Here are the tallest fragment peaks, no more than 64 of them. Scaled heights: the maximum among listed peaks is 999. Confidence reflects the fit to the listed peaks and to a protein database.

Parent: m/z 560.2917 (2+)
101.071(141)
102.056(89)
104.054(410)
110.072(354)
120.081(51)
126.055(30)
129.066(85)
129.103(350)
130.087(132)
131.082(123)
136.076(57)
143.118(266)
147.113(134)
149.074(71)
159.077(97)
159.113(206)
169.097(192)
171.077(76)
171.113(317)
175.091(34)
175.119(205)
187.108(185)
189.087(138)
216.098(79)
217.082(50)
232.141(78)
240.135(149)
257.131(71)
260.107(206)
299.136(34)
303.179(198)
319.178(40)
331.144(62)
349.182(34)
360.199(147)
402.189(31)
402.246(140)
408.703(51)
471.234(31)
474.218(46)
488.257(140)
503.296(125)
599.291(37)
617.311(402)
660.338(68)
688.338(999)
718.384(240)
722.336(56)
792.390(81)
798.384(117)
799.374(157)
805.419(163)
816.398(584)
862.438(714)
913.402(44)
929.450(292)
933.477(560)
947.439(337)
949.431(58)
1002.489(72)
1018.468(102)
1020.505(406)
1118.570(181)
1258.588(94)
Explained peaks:
175.119 → y1 +R
232.141 → y2 +G
303.179 → y3 +A
402.246 → y4 +V
503.296 → y5 +T
718.384 → y7 +TN
805.419 → y8 +S
862.438 → y9 +G
933.477 → y10 +A
1020.505 → y11 +S
187.108 → b2 +VS
1002.489 → y11-H2O
169.097 → b2-H2O
240.135 → b3-H2O
159.113 → a2
216.098 → internal SAG
Candidate: VSAGSTNTVAGR [99%]
Calculated monoisotopic mass: 1118.5680 Da
Matched intensity: 33%
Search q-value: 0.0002
Order not shown by the fragments: T6-N7

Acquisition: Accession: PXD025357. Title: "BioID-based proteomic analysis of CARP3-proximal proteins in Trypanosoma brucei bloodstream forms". Organism of origin: Trypanosoma brucei. Digestion: trypsin. Run on Q Exactive. Peaks come from MaxQuant's processed lists, in which most multiply charged fragments are given as 1+.